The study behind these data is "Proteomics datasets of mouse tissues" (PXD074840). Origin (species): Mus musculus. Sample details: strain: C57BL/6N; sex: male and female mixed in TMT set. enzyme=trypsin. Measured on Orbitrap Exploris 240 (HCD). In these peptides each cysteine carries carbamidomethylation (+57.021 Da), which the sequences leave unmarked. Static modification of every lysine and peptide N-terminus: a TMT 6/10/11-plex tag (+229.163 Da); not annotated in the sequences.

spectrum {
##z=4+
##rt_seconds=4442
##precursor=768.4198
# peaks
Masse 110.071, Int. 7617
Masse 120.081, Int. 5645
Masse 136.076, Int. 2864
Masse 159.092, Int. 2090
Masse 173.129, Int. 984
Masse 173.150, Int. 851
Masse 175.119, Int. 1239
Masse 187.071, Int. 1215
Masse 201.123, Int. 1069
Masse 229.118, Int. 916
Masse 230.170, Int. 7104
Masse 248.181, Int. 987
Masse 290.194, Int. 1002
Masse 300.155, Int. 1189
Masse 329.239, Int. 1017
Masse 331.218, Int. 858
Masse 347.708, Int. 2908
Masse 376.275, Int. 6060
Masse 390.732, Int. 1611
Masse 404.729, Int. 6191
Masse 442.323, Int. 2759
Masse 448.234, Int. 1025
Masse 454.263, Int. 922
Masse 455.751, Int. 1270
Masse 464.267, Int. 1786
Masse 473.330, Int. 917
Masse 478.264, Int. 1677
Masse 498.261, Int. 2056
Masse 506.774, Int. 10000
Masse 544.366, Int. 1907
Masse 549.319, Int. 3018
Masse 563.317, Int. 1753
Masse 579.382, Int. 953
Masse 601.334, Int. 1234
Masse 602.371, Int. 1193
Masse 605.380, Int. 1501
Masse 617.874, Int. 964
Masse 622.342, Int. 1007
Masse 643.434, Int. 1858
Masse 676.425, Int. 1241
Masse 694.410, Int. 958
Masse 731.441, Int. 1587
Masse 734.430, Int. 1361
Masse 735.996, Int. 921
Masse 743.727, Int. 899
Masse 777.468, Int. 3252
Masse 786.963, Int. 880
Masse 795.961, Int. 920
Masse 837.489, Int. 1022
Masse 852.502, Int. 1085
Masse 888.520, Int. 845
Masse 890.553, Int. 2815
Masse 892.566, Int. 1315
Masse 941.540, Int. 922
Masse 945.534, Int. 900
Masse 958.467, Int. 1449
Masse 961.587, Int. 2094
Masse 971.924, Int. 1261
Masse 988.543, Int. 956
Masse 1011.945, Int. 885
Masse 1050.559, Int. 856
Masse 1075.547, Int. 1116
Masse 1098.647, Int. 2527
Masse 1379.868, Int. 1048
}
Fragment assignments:
376.275	y1
605.380	y3
676.425	y4
777.468	y5
890.553	y6
961.587	y7
1098.647	y8
329.239	b1
442.323	b2
579.382	b3
290.194	b3++
694.410	b4
347.708	b4++
404.729	b5++
478.264	b6++
506.774	b7++
563.317	b8++
498.261	b7-NH3++
173.129	TV-CO internal
187.071	EG internal
201.123	TV internal
229.118	VE internal
300.155	EGL internal
110.071	immonium H
120.081	immonium F
230.170	whole tag
Sequence: VIHDNFGIVEGLM(ox)TTVHAITATQK via the M+1 peak
Assignment confidence: long shot